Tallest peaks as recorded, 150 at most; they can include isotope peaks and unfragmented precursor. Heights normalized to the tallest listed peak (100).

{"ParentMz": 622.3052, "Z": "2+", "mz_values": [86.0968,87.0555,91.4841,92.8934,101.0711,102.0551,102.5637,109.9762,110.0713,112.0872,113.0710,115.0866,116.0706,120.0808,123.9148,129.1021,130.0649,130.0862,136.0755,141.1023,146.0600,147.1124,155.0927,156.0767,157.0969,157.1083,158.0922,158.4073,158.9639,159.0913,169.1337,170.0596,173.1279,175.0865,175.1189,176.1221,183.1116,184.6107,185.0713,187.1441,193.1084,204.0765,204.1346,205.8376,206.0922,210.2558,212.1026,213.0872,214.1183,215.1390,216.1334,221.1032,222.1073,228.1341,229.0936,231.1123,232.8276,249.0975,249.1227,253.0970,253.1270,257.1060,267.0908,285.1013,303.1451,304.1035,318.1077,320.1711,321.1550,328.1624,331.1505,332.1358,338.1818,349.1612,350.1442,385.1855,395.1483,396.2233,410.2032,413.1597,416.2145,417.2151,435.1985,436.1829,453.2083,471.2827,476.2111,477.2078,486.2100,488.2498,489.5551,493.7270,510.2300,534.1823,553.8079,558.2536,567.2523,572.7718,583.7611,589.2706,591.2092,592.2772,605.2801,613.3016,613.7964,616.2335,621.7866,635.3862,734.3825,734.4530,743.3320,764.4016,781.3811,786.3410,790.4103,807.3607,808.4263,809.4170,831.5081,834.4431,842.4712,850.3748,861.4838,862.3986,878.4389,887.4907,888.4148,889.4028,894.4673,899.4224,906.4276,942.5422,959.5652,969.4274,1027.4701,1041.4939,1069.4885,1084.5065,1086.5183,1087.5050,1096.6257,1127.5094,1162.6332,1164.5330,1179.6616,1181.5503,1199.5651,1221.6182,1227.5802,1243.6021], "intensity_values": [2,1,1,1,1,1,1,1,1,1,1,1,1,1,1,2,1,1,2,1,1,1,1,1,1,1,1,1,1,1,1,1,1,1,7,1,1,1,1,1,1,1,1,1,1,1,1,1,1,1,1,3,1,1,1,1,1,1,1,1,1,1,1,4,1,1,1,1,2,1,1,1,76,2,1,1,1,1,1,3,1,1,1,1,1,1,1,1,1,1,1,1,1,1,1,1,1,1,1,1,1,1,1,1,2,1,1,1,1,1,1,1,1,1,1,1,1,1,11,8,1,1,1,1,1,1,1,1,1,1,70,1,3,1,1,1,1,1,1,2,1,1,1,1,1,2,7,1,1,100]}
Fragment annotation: 175.1189 y_1 | 338.1818 y_2 | 1087.5050 y_10 | 572.7718 y_11++ | 157.0969 b_2 | 214.1183 b_3 | 328.1624 b_4 | 906.4276 b_10 | 1069.4885 b_11 | 157.1083 y_1-H2O | 158.0922 y_1-NH3 | 320.1711 y_2-H2O | 321.1550 y_2-NH3 | 616.2335 y_5-NH3 | 786.3410 y_7-NH3 | 899.4224 y_8-NH3 | 1127.5094 y_11-NH3 | 888.4148 b_10-H2O | 889.4028 b_10-NH3 | 129.1021 a_2 | 878.4389 a_10 | 1041.4939 a_11 | 613.3016 p-H2O++ | 613.7964 p-NH3++ | 1243.6021 p | 187.1441 internal IT-CO | 215.1390 internal IT | 228.1341 internal NL | 229.0936 internal GGN | 86.0968 L/I immonium | 87.0555 N immonium | 112.0872 R-NH3 immonium | 136.0755 Y immonium | 176.1221 y_1 M+1
Best match: VGGNLGITGDYR with a sodium ion in place of a proton (+21.982 Da); the site is not settled
Reliability: 0.25
Other possibilities: other 0.75

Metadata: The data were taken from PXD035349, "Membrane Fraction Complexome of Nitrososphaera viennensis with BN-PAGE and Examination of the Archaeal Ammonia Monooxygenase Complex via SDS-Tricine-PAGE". Material from Nitrososphaera viennensis EN76 was analysed. Sample details: strain: EN76; material: membrane fraction; medium: freshwater medium with ammonium chloride and pyruvate; setting: continuous bioreactor culture; extract: n-dodecyl-beta-D-maltoside solubilised membrane proteins, gel bands. The proteins underwent trypsin digestion. Spectra from Q Exactive HF. Charge deconvolution was applied to those fragments whose charge was readable.